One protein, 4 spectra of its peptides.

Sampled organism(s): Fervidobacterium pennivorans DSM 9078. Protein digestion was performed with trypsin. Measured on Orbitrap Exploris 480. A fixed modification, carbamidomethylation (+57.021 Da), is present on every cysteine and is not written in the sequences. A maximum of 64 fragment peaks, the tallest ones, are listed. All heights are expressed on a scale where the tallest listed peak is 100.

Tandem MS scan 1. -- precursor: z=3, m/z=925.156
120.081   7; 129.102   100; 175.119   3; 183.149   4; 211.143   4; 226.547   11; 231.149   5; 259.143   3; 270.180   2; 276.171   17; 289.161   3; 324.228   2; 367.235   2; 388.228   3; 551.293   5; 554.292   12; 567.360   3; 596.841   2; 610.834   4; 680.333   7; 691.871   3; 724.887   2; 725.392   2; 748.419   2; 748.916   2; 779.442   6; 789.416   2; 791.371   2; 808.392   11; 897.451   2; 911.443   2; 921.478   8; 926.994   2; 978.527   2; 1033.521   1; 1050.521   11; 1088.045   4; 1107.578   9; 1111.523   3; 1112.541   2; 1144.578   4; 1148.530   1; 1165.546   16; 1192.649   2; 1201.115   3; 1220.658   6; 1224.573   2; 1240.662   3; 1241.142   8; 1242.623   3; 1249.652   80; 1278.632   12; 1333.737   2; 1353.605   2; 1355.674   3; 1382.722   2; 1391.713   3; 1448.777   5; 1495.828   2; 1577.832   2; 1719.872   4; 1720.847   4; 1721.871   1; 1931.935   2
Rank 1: FKPLLSRPDAQEIIDELQEYVNR
Certainty: confident, 99%
Also possible: none close
Ions assigned: 120.081 is immonium F | 175.119 is y1 | 183.149 is int. PL-CO | 211.143 is int. PL | 259.143 is b2-NH3 | 276.171 is b2 | 289.161 is y2 | 324.228 is int. PLL | 388.228 is y3 | 551.293 is y4 | 567.360 is int. PLLSR | 680.333 is y5 | 691.871 is b12(2+) | 748.419 is b13(2+) | 748.916 is b13(2+) 13C | 791.371 is y6-NH3 | 808.392 is y6 | 921.478 is y7 | 926.994 is b16(2+) | 1050.521 is y8 | 1088.045 is y18(2+) | 1144.578 is y19(2+) | 1148.530 is y9-NH3 | 1165.546 is y9 | 1201.115 is y20(2+) | 1241.142 is y21-NH3(2+) | 1249.652 is y21(2+) | 1278.632 is y10 | 1391.713 is y11 | 1495.828 is b13 | 1719.872 is y14 | 1931.935 is y16

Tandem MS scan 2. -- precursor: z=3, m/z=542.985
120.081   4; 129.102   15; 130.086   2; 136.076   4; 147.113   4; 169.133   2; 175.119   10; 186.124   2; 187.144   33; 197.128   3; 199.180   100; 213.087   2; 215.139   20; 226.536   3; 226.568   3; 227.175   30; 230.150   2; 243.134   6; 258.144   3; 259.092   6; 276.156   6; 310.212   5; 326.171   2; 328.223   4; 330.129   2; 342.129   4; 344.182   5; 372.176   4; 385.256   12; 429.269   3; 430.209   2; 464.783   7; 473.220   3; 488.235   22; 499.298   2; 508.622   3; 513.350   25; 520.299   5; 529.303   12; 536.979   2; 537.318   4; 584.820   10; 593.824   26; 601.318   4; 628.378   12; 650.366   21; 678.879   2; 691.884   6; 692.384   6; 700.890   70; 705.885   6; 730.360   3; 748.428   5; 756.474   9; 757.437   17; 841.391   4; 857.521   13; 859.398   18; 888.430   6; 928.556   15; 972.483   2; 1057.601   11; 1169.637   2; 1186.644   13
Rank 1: LLTLEEATKDKPIR
Certainty: confident, 99%
Also possible: none close
Ions assigned: 175.119 is y1 | 187.144 is int. LT-CO | 197.128 is int. LT-H2O | 199.180 is a2 | 215.139 is int. LT | 227.175 is b2 | 230.150 is int. TK | 243.134 is int. LE | 259.092 is int. EE | 310.212 is b3-H2O | 326.171 is int. TLE-H2O | 328.223 is b3 | 330.129 is int. EEA | 344.182 is int. TLE | 372.176 is int. LEE | 385.256 is y3 | 464.783 is y8(2+) | 513.350 is y4 | 520.299 is y9-H2O(2+) | 529.303 is y9(2+) | 536.979 is precursor-H2O(3+) | 537.318 is precursor-H2O(3+) 13C | 584.820 is y10-H2O(2+) | 593.824 is y10(2+) | 628.378 is y5 | 650.366 is y11(2+) | 691.884 is y12-H2O(2+) | 692.384 is y12-NH3(2+) | 700.890 is y12(2+) | 748.428 is y13-H2O(2+) | 756.474 is y6 | 757.437 is y13(2+) | 857.521 is y7 | 928.556 is y8 | 1057.601 is y9 | 1186.644 is y10

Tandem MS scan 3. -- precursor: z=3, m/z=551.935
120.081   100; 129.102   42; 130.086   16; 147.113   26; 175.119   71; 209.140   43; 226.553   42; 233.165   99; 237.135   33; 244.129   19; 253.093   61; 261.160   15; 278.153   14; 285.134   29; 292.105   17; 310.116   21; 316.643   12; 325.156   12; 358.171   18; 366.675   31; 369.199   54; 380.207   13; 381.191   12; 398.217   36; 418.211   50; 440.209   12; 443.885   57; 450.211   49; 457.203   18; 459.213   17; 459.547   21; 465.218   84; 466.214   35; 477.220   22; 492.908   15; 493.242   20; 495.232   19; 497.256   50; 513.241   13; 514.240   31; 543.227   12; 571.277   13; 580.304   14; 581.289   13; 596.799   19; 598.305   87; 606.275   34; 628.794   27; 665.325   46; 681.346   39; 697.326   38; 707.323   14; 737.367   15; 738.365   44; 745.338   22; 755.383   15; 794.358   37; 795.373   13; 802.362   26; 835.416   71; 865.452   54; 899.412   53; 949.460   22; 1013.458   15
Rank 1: LFHDKNPGM(+15.99)TQGHR
Certainty: confident, 99%
Also possible: none close
Ions assigned: 120.081 is immonium F | 175.119 is y1 | 233.165 is a2 | 244.129 is int. DK | 253.093 is int. HD | 261.160 is b2 | 285.134 is int. FH | 358.171 is int. DKN | 369.199 is y3 | 380.207 is b3-H2O | 398.217 is b3 | 418.211 is b7-NH3(2+) | 450.211 is y8(2+) | 465.218 is y12(3+) | 495.232 is b4-H2O | 497.256 is y4 | 513.241 is b4 | 514.240 is y13(3+) | 571.277 is y10(2+) | 598.305 is y5 | 628.794 is y11(2+) | 665.325 is y12-CH4SO(2+) | 681.346 is y6-CH4SO | 697.326 is y12(2+) | 737.367 is b6-H2O | 738.365 is b6-NH3 | 745.338 is y6 | 755.383 is b6 | 802.362 is y7 | 835.416 is b7-NH3 | 899.412 is y8 | 949.460 is y9-CH4SO | 1013.458 is y9

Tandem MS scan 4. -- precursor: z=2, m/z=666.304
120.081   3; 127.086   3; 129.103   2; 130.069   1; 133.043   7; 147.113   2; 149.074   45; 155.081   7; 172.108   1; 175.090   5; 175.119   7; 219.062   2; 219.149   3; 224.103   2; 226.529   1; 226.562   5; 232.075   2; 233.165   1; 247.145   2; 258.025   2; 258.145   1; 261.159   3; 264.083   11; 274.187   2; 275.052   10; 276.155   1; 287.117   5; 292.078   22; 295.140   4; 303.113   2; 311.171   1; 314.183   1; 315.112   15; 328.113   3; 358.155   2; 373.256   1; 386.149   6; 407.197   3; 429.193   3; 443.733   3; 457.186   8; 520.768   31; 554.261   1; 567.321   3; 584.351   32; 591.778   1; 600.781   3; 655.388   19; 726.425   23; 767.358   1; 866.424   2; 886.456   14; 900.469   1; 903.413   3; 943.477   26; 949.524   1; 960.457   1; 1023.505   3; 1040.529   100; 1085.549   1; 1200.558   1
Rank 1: MCPGCAAPNVVR
Certainty: confident, 99%
Also possible: none close
Ions assigned: 127.086 is int. PG-CO | 133.043 is immonium C(cam) | 155.081 is int. PG | 175.119 is y1 | 232.075 is int. CA | 264.083 is a2 | 274.187 is y2 | 292.078 is b2 | 303.113 is int. CAA | 311.171 is int. PNV | 315.112 is int. CPG | 373.256 is y3 | 386.149 is int. PGCA | 443.733 is y8(2+) | 457.186 is int. PGCAA | 520.768 is y10(2+) | 567.321 is y5-NH3 | 584.351 is y5 | 600.781 is y11(2+) | 655.388 is y6 | 726.425 is y7 | 886.456 is y8 | 943.477 is y9 | 1023.505 is y10-NH3 | 1040.529 is y10 | 1200.558 is y11

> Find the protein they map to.
2-oxoacid:ferredoxin oxidoreductase, beta subunit (Ferpe_1200, H9UCP5).

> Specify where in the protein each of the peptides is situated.
LFHDKNPGMTQGHR (11-24), MCPGCAAPNVVR (25-36), FKPLLSRPDAQEIIDELQEYVNR (284-306), LLTLEEATKDKPIR (311-324).

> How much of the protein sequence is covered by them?
19%, that is 63 of 324 residues.